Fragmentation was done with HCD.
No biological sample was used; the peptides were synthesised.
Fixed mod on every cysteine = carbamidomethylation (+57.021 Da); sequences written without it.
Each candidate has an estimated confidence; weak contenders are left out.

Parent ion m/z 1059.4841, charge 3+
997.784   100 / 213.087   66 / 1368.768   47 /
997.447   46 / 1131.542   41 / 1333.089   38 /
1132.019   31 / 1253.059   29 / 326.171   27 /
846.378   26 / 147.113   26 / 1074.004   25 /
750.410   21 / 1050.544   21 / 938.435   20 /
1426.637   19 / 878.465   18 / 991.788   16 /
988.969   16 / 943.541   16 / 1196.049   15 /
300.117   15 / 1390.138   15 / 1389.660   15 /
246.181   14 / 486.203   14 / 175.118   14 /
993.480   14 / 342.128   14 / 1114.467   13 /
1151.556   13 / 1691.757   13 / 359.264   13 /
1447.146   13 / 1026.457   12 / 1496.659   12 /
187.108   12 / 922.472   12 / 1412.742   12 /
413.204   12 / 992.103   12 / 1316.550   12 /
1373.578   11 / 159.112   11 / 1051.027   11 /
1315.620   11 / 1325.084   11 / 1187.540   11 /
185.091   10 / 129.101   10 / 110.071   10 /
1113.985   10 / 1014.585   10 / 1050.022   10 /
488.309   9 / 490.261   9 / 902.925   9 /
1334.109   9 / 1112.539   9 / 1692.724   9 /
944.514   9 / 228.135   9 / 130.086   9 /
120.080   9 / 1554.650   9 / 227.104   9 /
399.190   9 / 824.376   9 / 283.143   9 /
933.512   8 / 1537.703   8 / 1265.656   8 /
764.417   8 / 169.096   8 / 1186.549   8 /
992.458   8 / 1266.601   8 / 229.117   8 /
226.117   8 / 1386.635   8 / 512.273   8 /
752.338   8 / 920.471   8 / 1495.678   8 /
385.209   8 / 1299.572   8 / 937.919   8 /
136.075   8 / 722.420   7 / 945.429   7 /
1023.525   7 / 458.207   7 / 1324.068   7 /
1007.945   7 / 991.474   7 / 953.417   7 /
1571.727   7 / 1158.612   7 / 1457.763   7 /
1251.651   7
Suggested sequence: VSPDLCNEDGLTALHQCCIDNFEEIVK - 0.99
Modified residues: only the fixed ones | Molecular formula: C133H210N36O48S3 | Precursor mass error: +1.4 ppm | Explained intensity: 50% | Cleavages seen: 22 of 26 | Precursor neutral mass: 3175.430 Da
Assignments:
110.07 immonium H
120.08 immonium F
129.10 y1-H2O
130.09 y1-NH3
147.11 y1
159.11 a2
169.10 b2-H2O
187.11 b2
246.18 y2
300.12 SPD internal
326.17 PDL internal
359.26 y3
399.19 b4
413.20 SPDL internal
486.20 PDLC internal
488.31 y4
512.27 b5
764.42 y6
846.38 y13++
878.47 y7
902.93 y14++
938.44 y15++
988.97 y16++
993.48 y8
997.45 y25+++
997.78 y25+++ 13C
1026.46 y26+++
1074.00 y18++
1131.54 y19++
1187.54 y20-NH3++
1196.05 y20++
1253.06 y21++
1266.60 y10
1324.07 y22-H2O++
1333.09 y22++
1426.64 y11
1447.15 y24++
1495.68 y25++
1691.76 y13